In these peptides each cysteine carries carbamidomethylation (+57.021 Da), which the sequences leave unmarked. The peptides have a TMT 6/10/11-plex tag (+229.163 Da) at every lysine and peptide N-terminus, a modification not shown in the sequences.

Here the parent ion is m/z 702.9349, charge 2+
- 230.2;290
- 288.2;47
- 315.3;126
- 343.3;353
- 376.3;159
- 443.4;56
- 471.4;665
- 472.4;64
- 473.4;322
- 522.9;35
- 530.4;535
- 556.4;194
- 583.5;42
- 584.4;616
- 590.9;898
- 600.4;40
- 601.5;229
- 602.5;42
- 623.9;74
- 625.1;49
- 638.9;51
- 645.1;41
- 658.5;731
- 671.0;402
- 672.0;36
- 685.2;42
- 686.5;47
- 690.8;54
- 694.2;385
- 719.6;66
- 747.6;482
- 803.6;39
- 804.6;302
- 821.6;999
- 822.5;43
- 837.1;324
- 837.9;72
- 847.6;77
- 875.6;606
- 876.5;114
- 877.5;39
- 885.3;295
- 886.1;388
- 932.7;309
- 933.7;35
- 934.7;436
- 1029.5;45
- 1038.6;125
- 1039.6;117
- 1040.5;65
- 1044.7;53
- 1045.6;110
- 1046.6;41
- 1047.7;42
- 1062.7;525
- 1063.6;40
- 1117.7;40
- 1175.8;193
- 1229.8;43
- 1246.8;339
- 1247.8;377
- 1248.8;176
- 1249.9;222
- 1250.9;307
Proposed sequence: LQIYGAGPK [confident, 99%]
Modifications: only the fixed ones
Intensity explained: 62%
Cleavages seen: 8 of 8
Taxon: Homo sapiens
Assignments: 315.3 -> a1, 343.3 -> b1, 376.3 -> y1, 443.4 -> a2, 471.4 -> b2, 472.4 -> b2 iso1, 473.4 -> y2, 530.4 -> y3, 556.4 -> a3, 583.5 -> y4-H2O, 584.4 -> b3, 601.5 -> y4, 602.5 -> y4 iso1, 658.5 -> y5, 694.2 -> parent-H2O++, 719.6 -> a4, 747.6 -> b4, 803.6 -> y6-H2O, 804.6 -> b5, 821.6 -> y6, 822.5 -> y6 iso1, 847.6 -> a6, 875.6 -> b6, 876.5 -> b6 iso1, 932.7 -> b7, 933.7 -> b7 iso1, 934.7 -> y7, 1044.7 -> y8-H2O, 1045.6 -> y8-NH3, 1046.6 -> y8-NH3 iso1, 1062.7 -> y8, 1063.6 -> y8 iso1

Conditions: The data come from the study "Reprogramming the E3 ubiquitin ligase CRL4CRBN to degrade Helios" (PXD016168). Taxonomy: Homo sapiens. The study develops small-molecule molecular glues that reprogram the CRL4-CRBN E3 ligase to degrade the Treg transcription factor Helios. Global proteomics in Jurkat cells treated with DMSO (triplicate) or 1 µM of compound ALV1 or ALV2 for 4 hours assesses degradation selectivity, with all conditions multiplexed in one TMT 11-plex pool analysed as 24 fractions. Sample details: run type: fraction series; strain: Jurkat; material: cells; health: T-cell acute lymphoblastic leukemia cell line; time: 4 hours; tmt channels: vehicle (DMSO) x3, ALV1 1 µM, ALV2 1 µM; fraction: 17. The protease used was trypsin. Mass spectrometer: Orbitrap Fusion Lumos. Fragmentation method: CID. Fragments were measured at unit resolution, so match them within 0.5 m/z.